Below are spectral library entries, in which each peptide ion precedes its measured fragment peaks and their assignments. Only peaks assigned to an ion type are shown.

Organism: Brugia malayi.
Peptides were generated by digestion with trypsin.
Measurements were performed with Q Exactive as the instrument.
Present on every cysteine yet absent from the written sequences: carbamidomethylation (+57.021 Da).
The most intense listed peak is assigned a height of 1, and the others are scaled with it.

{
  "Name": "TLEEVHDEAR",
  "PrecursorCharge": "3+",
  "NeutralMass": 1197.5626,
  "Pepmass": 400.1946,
  "mz_values": [102.055, 110.071, 112.087, 158.092, 175.118, 187.144, 215.139, 229.129, 231.097, 237.134, 241.081, 243.133, 245.076, 246.155, 253.092, 259.092, 314.145, 357.188, 363.680, 372.176, 375.198, 419.195, 483.716, 490.225, 492.722, 549.262, 627.282, 726.351],
  "intensity_values": [0.204, 0.907, 0.065, 0.151, 0.490, 1.000, 0.245, 0.042, 0.149, 0.066, 0.075, 0.125, 0.055, 0.255, 0.139, 0.144, 0.308, 0.038, 0.112, 0.039, 0.165, 0.072, 0.307, 0.268, 0.292, 0.122, 0.232, 0.109],
  "ion": ["immonium E", "immonium H", "immonium R-NH3", "y1-NH3", "y1", "a2", "b2", "y2-NH3", "internal EE-CO", "internal VH", "internal EE-H2O", "internal LE", "internal DE", "y2", "internal HD", "internal EE", "y5^2", "y3-H2O", "y6^2", "internal LEE", "y3", "y7-H2O^2", "y8-H2O^2", "y4", "y8^2", "y9^2", "y5", "y6"]
}
How sure: 0.99

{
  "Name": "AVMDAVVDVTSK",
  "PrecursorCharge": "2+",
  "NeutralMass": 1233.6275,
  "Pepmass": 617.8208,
  "mz_values": [104.053, 129.102, 130.086, 143.117, 147.112, 159.076, 171.112, 171.148, 183.112, 187.070, 187.107, 199.143, 201.122, 215.102, 216.133, 219.079, 234.144, 247.074, 286.138, 298.139, 302.151, 314.169, 316.149, 318.110, 335.191, 346.141, 385.206, 389.183, 415.217, 417.178, 434.259, 460.221, 488.215, 532.766, 549.285, 587.283, 648.353, 747.421, 818.458, 933.484, 1046.511, 1064.525],
  "intensity_values": [0.417, 0.113, 0.067, 1.000, 0.115, 0.049, 0.531, 0.034, 0.022, 0.113, 0.072, 0.026, 0.088, 0.082, 0.036, 0.073, 0.162, 0.326, 0.157, 0.024, 0.020, 0.121, 0.047, 0.310, 0.224, 0.039, 0.069, 0.073, 0.026, 0.122, 0.121, 0.020, 0.062, 0.092, 0.167, 0.030, 0.314, 0.181, 0.170, 0.292, 0.021, 0.326],
  "ion": ["immonium M", "y1-H2O", "y1-NH3", "a2", "y1", "internal DA-CO", "b2", "internal VV-CO", "internal VT-H2O", "internal DA", "internal VD-CO", "internal VV", "internal VT", "internal VD", "y2-H2O", "internal MD-CO", "y2", "internal MD", "internal DAV", "internal DVT-H2O", "b3", "internal VVD", "internal DVT", "internal MDA", "y3", "internal VMD", "internal DAVV", "a4", "internal VDVT", "b4", "y4", "a5", "b5", "y10^2", "y5", "b6", "y6", "y7", "y8", "y9", "y10-H2O", "y10"]
}
How sure: 0.99

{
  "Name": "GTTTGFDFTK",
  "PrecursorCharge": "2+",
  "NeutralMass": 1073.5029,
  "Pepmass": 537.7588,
  "mz_values": [120.081, 129.102, 130.086, 131.082, 141.066, 147.113, 159.076, 175.108, 177.102, 185.092, 203.103, 205.097, 230.150, 235.108, 242.113, 248.160, 263.102, 320.124, 343.161, 395.228, 421.172, 449.720, 510.255, 528.755, 657.324, 714.345, 815.393, 916.436],
  "intensity_values": [1.000, 0.498, 0.668, 0.473, 0.336, 0.598, 0.567, 0.200, 0.270, 0.365, 0.198, 0.155, 0.097, 0.202, 0.420, 0.335, 0.180, 0.335, 0.135, 0.298, 0.080, 0.194, 0.193, 0.097, 0.172, 0.695, 0.571, 0.366],
  "ion": ["immonium F", "y1-H2O", "y1-NH3", "a2", "b2-H2O", "y1", "b2", "internal TT-CO", "internal GF-CO", "internal TT-H2O", "internal TT", "internal GF", "y2-H2O", "internal FD-CO", "b3-H2O", "y2", "internal FD", "internal GFD", "b4-H2O", "y3", "internal TGFD", "y8-H2O^2", "y4", "precursor-H2O^2", "y5", "y6", "y7", "y8"]
}
How sure: 0.99

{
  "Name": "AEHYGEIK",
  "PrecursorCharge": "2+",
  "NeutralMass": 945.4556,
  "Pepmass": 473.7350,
  "mz_values": [101.107, 102.055, 110.071, 129.102, 130.086, 136.075, 147.112, 173.091, 187.070, 201.086, 221.090, 242.184, 249.097, 260.195, 267.107, 273.134, 301.128, 320.133, 338.144, 350.132, 358.149, 373.693, 429.209, 438.215, 446.258, 464.732, 487.191, 501.207, 558.225, 609.320, 687.268, 746.377, 800.351],
  "intensity_values": [0.035, 0.260, 1.000, 0.620, 0.518, 0.190, 0.620, 0.260, 0.045, 0.107, 0.121, 0.062, 0.083, 0.443, 0.123, 0.174, 0.217, 0.117, 0.339, 0.127, 0.034, 0.628, 0.101, 0.040, 0.195, 0.123, 0.183, 0.045, 0.040, 0.352, 0.289, 0.165, 0.077],
  "ion": ["immonium K", "immonium E", "immonium H", "y1-H2O", "y1-NH3", "immonium Y", "y1", "a2", "internal GE", "b2", "internal YG", "y2-H2O", "internal EH-H2O", "y2", "internal EH", "internal HY-CO", "internal HY", "b3-H2O", "b3", "internal YGE", "internal HYG", "y6^2", "y7-H2O^2", "y7^2", "y4", "precursor-H2O^2", "internal EHYG", "b4", "b5", "y5", "b6", "y6", "b7"]
}
How sure: 0.99

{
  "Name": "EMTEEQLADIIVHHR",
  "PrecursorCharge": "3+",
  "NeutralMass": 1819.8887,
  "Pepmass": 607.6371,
  "mz_values": [101.071, 102.055, 104.053, 110.071, 158.092, 175.118, 187.071, 203.102, 213.087, 231.097, 233.094, 241.081, 243.079, 258.107, 259.091, 261.090, 275.124, 295.150, 300.154, 312.177, 344.126, 350.217, 360.139, 413.238, 445.252, 449.234, 473.167, 480.771, 520.940, 537.311, 537.814, 548.303, 592.831, 601.341, 656.855, 661.385, 665.862, 730.385, 774.469, 780.906, 781.409, 889.497, 960.535, 1073.614],
  "intensity_values": [0.369, 0.591, 0.219, 0.948, 0.144, 0.974, 0.149, 0.434, 0.323, 0.688, 1.000, 0.300, 0.280, 0.309, 0.143, 0.362, 0.191, 0.166, 0.305, 0.560, 0.390, 0.139, 0.223, 0.145, 0.198, 0.745, 0.136, 0.426, 0.314, 0.372, 0.426, 0.721, 0.267, 0.270, 0.324, 0.562, 0.906, 0.392, 0.399, 0.711, 0.951, 0.353, 0.415, 0.210],
  "ion": ["immonium Q", "a1", "immonium M", "immonium H", "y1-NH3", "y1", "internal AD", "internal TE-CO", "internal TE-H2O", "internal TE", "a2", "internal EE-H2O", "b2-H2O", "internal EQ", "internal EE", "b2", "internal HH", "y2-NH3", "internal LAD", "y2", "b3-H2O", "internal IVH", "internal TEE", "internal LADI", "y7^2", "y3", "b4-H2O", "y8^2", "y13^3", "y9^2", "y9^2 13C", "y4", "y10-NH3^2", "y10^2", "y11-H2O^2", "y5", "y11^2", "y12^2", "y6", "y13^2", "y13^2 13C", "y7", "y8", "y9"]
}
How sure: 0.99